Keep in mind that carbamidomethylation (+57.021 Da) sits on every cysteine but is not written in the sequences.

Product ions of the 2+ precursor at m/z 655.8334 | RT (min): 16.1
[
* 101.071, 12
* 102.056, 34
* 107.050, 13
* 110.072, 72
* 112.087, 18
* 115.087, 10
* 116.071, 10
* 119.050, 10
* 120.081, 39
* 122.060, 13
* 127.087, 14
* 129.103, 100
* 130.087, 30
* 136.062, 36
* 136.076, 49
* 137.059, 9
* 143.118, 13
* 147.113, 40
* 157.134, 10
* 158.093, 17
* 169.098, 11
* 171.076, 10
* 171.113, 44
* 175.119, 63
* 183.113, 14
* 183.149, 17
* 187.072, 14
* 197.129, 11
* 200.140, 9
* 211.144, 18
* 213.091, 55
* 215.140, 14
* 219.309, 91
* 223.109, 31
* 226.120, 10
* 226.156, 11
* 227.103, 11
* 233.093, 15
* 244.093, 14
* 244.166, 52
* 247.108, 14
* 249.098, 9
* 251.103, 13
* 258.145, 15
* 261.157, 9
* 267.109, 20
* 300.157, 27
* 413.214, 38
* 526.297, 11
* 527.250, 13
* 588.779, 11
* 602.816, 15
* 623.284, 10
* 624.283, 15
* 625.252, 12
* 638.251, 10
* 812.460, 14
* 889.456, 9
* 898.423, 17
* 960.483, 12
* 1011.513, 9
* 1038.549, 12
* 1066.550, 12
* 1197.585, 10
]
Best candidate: IGELNEEIHEK 99%
PTMs: none; Molecular formula: C56H91N15O21; Error: +0.6 ppm; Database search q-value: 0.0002; Species: Saccharomyces cerevisiae
Peak assignments: 102.06 -> E immonium; 110.07 -> H immonium; 129.10 -> y1-H2O; 130.09 -> y1-NH3; 143.12 -> a2; 147.11 -> y1; 171.11 -> b2; 258.15 -> y2-H2O; 300.16 -> b3; 413.21 -> y3; 526.30 -> y4; 898.42 -> y7; 1011.51 -> y8; 1197.59 -> y10

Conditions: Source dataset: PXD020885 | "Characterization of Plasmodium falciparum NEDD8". Organism(s): Saccharomyces cerevisiae. The sample: strain: BY4741; material: anti-HA immunoprecipitate of cell lysate; genotype: rub1 deletion expressing HA-tagged P. falciparum NEDD8; treatment: anti-HA immunoprecipitation; medium: YPD; extract: in-gel tryptic digest. Protease: trypsin. Acquisition details: instrument Q Exactive HF, fragmentation HCD.